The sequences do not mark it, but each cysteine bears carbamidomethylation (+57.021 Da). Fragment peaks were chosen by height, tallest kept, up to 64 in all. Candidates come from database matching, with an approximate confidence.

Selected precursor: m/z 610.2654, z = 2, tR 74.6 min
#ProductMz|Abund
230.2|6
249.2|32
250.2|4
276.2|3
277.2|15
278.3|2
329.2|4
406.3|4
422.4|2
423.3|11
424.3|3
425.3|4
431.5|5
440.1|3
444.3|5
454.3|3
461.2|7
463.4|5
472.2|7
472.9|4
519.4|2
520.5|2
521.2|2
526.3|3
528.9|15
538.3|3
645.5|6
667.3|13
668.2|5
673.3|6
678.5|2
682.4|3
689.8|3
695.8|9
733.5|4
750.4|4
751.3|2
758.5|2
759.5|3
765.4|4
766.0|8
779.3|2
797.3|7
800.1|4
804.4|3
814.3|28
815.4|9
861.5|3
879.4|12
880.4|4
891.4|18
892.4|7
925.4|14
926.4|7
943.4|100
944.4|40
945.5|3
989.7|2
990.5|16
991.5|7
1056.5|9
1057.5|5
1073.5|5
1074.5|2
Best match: YLEM(ox)EDFEK
Confidence: 0.99
Close rivals: none in contention
Modifications: oxidation on M4
Chemical formula: C54H78N10O20S
Calculated monoisotopic mass: 1218.5115 Da
Error: +3.9 ppm
Intensity explained: 53%
Cleavages seen: 8 of 8
Species: Bdellovibrio bacteriovorus
Fragment annotation:
a2 249.2
y2 276.2
b2 277.2
y3 423.3
y3 M+1 424.3
y7 2+ 472.2
y8 2+ 528.9
y4 538.3
y5 667.3
y5 M+1 668.2
b5 682.4
b6-H2O 779.3
y6 814.3
y6 M+1 815.4
y7-H2O 925.4
y7 943.4
y8 1056.5
y8 M+1 1057.5
b8 1073.5
b8 M+1 1074.5

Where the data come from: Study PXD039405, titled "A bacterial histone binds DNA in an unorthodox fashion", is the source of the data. Sample conditions: organism: Bdellovibrio bacteriovorus; material: cells; extract: sucrose gradient top fraction (soluble cytosolic proteins); method: LTQ Orbitrap Velos, CID, 120 min stepped gradient. Cleavage enzyme: trypsin. Fragmentation was carried out by CID. MS2 resolution: low (0.5 m/z tolerance).